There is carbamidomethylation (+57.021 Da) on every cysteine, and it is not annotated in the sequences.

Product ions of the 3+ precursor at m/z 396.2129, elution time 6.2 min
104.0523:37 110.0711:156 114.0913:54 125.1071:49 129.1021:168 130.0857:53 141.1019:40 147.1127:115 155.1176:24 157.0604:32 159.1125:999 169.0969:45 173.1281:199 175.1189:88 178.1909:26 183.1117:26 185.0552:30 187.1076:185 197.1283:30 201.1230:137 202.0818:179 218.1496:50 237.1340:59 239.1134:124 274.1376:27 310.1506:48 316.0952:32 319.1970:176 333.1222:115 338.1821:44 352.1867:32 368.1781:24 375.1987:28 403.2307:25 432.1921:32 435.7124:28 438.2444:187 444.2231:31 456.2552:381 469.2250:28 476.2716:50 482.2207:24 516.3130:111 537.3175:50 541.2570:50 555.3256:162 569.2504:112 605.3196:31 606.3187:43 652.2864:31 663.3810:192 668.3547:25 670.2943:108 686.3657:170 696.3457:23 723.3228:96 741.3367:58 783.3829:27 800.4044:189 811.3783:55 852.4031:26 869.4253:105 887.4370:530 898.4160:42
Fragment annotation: 147.1127 -> y1, 218.1496 -> y2, 319.1970 -> y3, 456.2552 -> y4, 555.3256 -> y5, 686.3657 -> y6, 800.4044 -> y7, 887.4370 -> y8, 444.2231 -> y8 2+, 201.1230 -> b2, 129.1021 -> y1-H2O, 130.0857 -> y1-NH3, 438.2444 -> y4-H2O, 537.3175 -> y5-H2O, 668.3547 -> y6-H2O, 783.3829 -> y7-NH3, 869.4253 -> y8-H2O, 435.7124 -> y8-NH3 2+, 183.1117 -> b2-H2O, 173.1281 -> a2, 159.1125 -> internal SV-CO, 169.0969 -> internal SV-H2O, 187.1076 -> internal SV, 202.0818 -> internal SN, 237.1340 -> internal VH, 239.1134 -> internal HT, 274.1376 -> internal SVS, 310.1506 -> internal HTA, 333.1222 -> internal SNM, 338.1821 -> internal VHT, 432.1921 -> internal VSNM, 469.2250 -> internal MVHT, 482.2207 -> internal NMVH, 104.0523 -> immonium M, 110.0711 -> immonium H
Candidate: LSVSNMVHTAK (near certain, 99%)
Modifications: none; Formula: C50H87N15O16S; Monoisotopic mass: 1185.6176 Da; Explained intensity: 76%; Bonds covered: 9 of 10; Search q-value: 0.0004; Order not shown by the fragments: L1-S2

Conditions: Proteins were cut into peptides with trypsin. Which instrument? Orbitrap Fusion Lumos.